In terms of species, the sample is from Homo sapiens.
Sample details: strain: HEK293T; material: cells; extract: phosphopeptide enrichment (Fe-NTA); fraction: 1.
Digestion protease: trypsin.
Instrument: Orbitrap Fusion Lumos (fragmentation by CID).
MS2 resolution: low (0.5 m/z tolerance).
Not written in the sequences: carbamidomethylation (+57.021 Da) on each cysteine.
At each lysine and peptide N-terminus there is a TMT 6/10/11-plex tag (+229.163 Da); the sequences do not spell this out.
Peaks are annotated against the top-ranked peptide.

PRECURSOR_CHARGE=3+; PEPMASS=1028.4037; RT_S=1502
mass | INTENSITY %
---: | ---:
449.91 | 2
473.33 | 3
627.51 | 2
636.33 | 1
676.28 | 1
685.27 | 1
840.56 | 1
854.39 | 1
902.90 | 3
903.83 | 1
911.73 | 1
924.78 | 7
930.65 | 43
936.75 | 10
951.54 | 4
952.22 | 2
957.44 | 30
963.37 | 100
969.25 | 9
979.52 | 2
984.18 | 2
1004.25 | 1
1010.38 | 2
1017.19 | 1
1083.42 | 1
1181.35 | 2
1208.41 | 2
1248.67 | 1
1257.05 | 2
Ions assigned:
ion	m/z
y2 +PK	473.33
y6-NH3	979.52
y13-H3PO4++	902.90
Potential peptides: {"GPS[Phospho]QEEEDNHS[Phospho]DEEDRAS[Phospho]EPK": 0.80}